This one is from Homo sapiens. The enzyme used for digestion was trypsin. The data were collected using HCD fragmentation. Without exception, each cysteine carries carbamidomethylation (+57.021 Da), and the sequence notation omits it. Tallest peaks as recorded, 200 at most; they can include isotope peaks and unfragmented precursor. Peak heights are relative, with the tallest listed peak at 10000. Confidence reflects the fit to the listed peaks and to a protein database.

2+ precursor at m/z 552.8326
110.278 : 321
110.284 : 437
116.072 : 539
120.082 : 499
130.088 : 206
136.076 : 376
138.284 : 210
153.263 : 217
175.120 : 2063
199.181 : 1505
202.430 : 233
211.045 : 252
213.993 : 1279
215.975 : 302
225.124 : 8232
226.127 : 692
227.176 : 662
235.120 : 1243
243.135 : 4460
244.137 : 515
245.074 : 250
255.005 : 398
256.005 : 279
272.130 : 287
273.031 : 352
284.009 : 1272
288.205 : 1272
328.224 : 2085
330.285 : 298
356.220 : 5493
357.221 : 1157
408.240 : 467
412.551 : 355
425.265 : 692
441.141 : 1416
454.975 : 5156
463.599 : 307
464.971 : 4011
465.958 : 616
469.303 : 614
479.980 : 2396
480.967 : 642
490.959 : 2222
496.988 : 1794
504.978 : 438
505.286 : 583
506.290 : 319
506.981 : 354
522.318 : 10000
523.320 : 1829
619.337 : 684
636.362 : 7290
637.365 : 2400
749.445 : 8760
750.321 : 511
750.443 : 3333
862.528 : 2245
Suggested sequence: [+42.0106]-SLLLNPHLR
Confidence in the match: 0.99
Mods: acetylation on the N-terminus
Calculated monoisotopic mass: 1103.6451 Da
Cleavages seen: 7 of 8
Protein: Zinc finger HIT domain-containing protein 3 (ZNHIT3, Q15649)
Protein's organism: Homo sapiens
Precursor neutral mass: 1103.651 Da
Annotated peaks:
522.318  y4
749.445  y6
225.124  b2-H2O
636.362  y5
356.220  b3
243.135  b2
750.443  y6 isotope
637.365  y5 isotope
862.528  y7
328.224  a3
175.120  y1
523.320  y4 isotope
199.181  int. LL-CO
288.205  y2
235.120  int. PH
357.221  b3 isotope
226.127  b2-H2O isotope
425.265  y3
619.337  y5-NH3
227.176  int. LL
469.303  b4
505.286  y4-NH3
244.137  b2 isotope
408.240  y3-NH3
506.290  y4-NH3 isotope